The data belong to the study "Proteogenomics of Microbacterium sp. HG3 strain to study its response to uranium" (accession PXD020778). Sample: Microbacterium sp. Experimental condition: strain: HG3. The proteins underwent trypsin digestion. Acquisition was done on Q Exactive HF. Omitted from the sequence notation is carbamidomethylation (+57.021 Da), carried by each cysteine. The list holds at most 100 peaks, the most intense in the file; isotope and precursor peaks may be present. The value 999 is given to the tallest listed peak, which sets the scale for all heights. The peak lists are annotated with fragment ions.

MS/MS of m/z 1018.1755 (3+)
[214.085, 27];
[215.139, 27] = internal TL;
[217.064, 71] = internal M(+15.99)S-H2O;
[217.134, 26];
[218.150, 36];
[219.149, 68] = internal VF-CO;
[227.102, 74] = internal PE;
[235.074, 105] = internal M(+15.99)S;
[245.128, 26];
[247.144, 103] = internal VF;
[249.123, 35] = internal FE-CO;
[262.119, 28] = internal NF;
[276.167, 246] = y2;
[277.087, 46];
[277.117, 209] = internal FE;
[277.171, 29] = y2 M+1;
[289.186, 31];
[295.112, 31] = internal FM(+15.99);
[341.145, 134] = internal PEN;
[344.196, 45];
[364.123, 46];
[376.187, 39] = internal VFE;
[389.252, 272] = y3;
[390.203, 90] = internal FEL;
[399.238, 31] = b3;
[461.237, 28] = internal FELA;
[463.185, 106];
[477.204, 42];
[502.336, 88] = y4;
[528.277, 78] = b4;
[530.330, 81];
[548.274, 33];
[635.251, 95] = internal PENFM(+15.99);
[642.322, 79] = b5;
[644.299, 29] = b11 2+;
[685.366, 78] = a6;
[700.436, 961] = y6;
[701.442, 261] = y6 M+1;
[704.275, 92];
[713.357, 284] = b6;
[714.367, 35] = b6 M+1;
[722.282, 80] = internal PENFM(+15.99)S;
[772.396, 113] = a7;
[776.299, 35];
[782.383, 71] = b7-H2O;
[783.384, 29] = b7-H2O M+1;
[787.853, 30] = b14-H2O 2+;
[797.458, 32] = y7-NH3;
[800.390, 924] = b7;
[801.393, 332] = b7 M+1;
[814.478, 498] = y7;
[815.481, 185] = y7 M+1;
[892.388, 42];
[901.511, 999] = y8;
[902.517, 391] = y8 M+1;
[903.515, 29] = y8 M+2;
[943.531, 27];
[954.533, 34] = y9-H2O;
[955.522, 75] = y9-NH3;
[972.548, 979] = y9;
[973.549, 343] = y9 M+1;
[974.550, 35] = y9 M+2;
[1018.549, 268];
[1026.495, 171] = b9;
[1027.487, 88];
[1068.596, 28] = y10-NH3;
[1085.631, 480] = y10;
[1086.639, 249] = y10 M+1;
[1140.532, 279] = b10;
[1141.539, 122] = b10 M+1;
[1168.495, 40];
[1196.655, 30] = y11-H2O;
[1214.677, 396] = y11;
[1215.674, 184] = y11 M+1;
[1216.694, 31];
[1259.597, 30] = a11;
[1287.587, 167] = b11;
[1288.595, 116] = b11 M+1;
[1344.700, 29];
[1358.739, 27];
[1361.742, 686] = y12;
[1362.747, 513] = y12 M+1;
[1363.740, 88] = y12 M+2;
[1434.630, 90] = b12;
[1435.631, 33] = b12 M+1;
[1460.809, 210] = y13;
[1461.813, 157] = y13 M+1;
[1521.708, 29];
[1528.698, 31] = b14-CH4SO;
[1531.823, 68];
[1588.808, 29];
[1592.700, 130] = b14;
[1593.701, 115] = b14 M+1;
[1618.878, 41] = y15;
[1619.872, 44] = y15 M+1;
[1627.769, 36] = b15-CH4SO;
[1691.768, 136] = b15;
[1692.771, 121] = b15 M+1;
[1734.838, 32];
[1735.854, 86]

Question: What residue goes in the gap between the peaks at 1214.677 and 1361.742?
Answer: That is a gap of 147.065, so it matches phenylalanine (F) (residue mass 147.068).

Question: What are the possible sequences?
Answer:
1. RLEENASPENFM(+15.99)SAVFELASNPTLLTR, 0.99

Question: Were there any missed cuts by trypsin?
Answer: Cleavage did not occur after R1; the total is 1.

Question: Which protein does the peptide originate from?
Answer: L-glutamate gamma-semialdehyde dehydrogenase (MLI01_22490, A0A4Y4BAM9, Microbacterium maritypicum), residues 418 to 444; number of other genes with the same peptide: 2.